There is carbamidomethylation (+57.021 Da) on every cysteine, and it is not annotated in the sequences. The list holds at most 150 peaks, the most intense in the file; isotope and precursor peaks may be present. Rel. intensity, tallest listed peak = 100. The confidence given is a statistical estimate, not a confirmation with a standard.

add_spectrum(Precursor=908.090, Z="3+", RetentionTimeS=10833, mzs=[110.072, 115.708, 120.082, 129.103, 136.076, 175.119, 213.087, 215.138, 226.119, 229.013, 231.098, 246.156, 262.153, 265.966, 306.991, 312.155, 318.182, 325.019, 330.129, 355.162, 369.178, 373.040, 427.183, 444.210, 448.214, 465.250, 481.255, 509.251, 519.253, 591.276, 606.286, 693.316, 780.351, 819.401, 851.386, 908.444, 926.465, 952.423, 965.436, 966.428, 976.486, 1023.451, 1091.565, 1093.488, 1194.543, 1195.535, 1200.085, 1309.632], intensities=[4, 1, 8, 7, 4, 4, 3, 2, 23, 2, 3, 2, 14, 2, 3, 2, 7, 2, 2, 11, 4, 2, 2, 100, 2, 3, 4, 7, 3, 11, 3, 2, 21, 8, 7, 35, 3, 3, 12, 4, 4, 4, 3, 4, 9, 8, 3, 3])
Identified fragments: 175.119 [y1 +R]; 262.153 [y2 +S]; 448.214 [y4 +AD]; 519.253 [y5 +A]; 606.286 [y6 +S]; 693.316 [y7 +S]; 780.351 [y8 +S]; 851.386 [y9 +A]; 965.436 [y10 +N]; 1093.488 [y11 +Q]; 1194.543 [y12 +T]; 231.098 [b2 +ET]; 213.087 [b2-H2O]; 312.155 [b3-H2O]; 369.178 [b4-H2O]; 136.076 [imm. Y]
Interpretation: ETVGYSSSSALMTTLTQNASSSAADSR
Confidence in the match: 90%
Alternatives: none found
PTMs: none
Monoisotopic mass: 2721.2399 Da
Share of listed intensity explained: 26%
Backbone bonds with an ion: 12 of 26
Species: Homo sapiens
Order taken from the database: E1-T2, V3-L15, A24-D25

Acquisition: Sample organism: Homo sapiens. Conditions of this sample: strain: HEK293T; material: cells; method: Q Exactive, data-dependent MS/MS. The digestion used trypsin. For these spectra the fragmentation method was HCD.